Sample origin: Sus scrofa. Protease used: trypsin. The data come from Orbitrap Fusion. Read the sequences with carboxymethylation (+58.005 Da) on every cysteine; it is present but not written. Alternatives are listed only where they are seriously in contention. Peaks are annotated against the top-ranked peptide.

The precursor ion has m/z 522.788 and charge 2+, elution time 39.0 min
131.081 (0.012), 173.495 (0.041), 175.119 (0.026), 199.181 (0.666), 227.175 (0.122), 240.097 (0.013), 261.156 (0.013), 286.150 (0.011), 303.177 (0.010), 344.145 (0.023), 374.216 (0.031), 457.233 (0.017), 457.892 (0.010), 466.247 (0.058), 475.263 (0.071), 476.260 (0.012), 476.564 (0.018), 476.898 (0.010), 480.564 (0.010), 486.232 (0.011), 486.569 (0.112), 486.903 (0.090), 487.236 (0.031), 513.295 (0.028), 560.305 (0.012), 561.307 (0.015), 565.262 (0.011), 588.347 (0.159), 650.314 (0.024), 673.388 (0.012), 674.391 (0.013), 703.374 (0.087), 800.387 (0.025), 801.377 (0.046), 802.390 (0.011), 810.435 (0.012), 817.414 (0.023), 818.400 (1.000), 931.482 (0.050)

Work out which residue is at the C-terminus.
Arginine, written R.

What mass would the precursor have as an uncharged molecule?
Multiplying (m/z − 1.00728) by 2 gives a neutral mass of 1043.561 Da.

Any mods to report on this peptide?
Negative.

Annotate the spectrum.
175.119 is y1 +R | 703.374 is y6 | 818.400 is y7 +D | 931.482 is y8 +L | 466.247 is y8²⁺ | 227.175 is b2 +IL | 800.387 is y7-H2O | 801.377 is y7-NH3 | 199.181 is a2

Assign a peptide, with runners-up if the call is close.
ILDEQTVAR
Probability correct: 0.99

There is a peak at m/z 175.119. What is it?
The m/z 175.119 peak is y1, meaning the last residue (R), charge 1+.